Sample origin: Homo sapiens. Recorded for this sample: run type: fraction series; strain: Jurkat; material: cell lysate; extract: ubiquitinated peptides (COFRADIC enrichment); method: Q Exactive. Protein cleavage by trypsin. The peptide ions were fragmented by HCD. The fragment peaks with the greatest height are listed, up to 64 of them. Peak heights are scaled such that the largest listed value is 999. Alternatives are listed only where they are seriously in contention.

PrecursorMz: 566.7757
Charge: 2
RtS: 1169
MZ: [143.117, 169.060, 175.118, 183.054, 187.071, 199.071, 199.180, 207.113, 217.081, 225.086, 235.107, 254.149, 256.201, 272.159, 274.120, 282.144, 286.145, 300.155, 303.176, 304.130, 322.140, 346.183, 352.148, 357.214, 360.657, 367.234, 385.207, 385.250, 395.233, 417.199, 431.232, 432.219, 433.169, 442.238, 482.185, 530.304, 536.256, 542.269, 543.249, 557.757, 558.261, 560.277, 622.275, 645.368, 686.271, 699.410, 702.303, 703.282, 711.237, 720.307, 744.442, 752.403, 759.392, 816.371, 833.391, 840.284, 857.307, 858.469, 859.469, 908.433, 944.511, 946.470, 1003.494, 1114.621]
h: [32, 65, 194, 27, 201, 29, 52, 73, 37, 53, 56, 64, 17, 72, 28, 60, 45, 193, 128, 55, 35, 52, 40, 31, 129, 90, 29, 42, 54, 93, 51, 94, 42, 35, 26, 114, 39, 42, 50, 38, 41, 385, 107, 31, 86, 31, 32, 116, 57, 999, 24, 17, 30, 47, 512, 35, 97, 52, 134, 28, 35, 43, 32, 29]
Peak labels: y1 +R 175.118 | y2 +Q 303.176 | y3 +Q(deam) 432.219 | y4 +Q 560.277 | y5 +C(cam) 720.307 | y5(2+) 360.657 | y6 +L 833.391 | y6(2+) 417.199 | y7 +L 946.470 | y8 +G 1003.494 | b2 +EG 187.071 | b3 +L 300.155 | y4-18 542.269 | y4-17 543.249 | y5-17 703.282 | y6-17 816.371 | b2-18 169.060 | b3-18 282.144 | a3 272.159 | p-17(2+) 558.261 | internal-LC(cam) 274.120
Top candidate: EGLLC(cam)QQ(deam)QR
Confidence in the match: probable
Close rivals: EGLLC(cam)Q(deam)QQR - unlikely
The site of the modification is ambiguous.
Modified residues: carbamidomethylation on C5 and deamidation on Q7 | Matched intensity: 63% | Observed mass: 1131.537 Da | Order taken from the database: none